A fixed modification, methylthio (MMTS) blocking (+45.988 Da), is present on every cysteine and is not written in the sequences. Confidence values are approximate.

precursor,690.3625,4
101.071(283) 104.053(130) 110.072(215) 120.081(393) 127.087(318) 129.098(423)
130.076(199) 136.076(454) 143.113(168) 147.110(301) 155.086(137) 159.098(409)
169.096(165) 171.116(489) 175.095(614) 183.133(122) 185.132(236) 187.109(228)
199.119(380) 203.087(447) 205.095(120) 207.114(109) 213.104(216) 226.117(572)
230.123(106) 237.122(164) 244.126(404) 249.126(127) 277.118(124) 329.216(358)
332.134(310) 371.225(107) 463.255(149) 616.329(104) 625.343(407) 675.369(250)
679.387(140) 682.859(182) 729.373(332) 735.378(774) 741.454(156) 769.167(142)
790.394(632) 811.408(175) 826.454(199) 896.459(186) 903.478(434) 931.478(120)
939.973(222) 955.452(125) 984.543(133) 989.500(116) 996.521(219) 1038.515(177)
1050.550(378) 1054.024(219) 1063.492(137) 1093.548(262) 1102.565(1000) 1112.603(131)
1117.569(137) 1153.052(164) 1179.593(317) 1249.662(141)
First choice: VSGLPTPDLSWQLN(deam)GRPIRPDSSHK
Match probability: 0.90
Also possible: none found
Monoisotopic mass: 2757.4198 Da | Matched intensity: 35% | Backbone bonds with an ion: 10 of 24 | From protein: Palladin (PALLD, A0A8V0Y1W4) | Taxon: Gallus gallus | Stretches of unproven order: V1-S2, L4-T6, W11-L13, G15-H24
Peak identities: 101.071 -> immonium Q | 110.072 -> immonium H | 147.110 -> y1 | 169.096 -> b2-H2O | 187.109 -> b2 | 226.117 -> b3-H2O | 244.126 -> b3 | 616.329 -> y11-H2O 2+ | 625.343 -> y11 2+ | 682.859 -> y12 2+ | 735.378 -> y19 3+ | 896.459 -> y15 2+ | 931.478 -> y16-NH3 2+ | 939.973 -> y16 2+ | 996.521 -> y17 2+ | 1054.024 -> y18 2+ | 1093.548 -> y19-H2O 2+ | 1102.565 -> y19 2+ | 1249.662 -> y11

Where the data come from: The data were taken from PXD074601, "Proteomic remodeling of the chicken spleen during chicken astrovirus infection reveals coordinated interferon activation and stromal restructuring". The biological material was derived from Gallus gallus. Sample conditions: strain: specific-pathogen-free White Leghorn; material: spleen; time: 4 days post-infection. Digestion was done with trypsin. Source instrument: Q Exactive.